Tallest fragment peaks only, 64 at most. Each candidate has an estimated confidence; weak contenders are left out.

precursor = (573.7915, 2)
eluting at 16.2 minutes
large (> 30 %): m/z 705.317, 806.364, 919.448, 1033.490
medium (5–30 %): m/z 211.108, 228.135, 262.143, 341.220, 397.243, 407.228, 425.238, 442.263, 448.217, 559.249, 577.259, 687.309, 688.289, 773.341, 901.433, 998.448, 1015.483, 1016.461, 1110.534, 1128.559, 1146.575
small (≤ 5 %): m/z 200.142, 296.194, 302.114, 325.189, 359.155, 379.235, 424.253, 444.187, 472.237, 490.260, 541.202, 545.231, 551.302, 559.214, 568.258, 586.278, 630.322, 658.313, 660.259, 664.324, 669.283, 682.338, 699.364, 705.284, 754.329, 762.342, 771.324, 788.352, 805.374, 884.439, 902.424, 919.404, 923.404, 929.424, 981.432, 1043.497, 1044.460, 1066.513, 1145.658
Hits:
- LNLTQEWDK: 99%
Modified residues: none; Mass error: -2.8 ppm; Matched intensity: 77%; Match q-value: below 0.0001; Source protein: Peptidase S15 (Amuc_1801, B2UN08); Protein's organism: Akkermansia muciniphila; Order not shown by the fragments: W7-K9
Peak annotations: {"b2-NH3": 211.108, "b2": 228.135, "internal-WD": 302.114, "b3": 341.220, "internal-TQE": 359.155, "b4-H2O": 424.253, "b4-NH3": 425.238, "b4": 442.263, "internal-QEW": 444.187, "y3": 448.217, "internal-LTQE": 472.237, "internal-TQEW": 545.231, "internal-QEWD": 559.214, "y4-H2O": 559.249, "y4": 577.259, "b6-NH3": 682.338, "y5-H2O": 687.309, "y5-NH3": 688.289, "b6": 699.364, "y5": 705.317, "y6-H2O": 788.352, "y6": 806.364, "y7-H2O": 901.433, "y7-NH3": 902.424, "y7": 919.448, "y8-H2O": 1015.483, "y8-NH3": 1016.461, "y8": 1033.490, "precursor": 1146.575}

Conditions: organism=Akkermansia muciniphila ATCC BAA-835. Sample conditions: strain: ATCC BAA-835; treatment: monoculture; medium: BHI base medium; material: cell pellet; time: 24 h. Digestion of the proteins employed trypsin. Instrument = timsTOF Pro.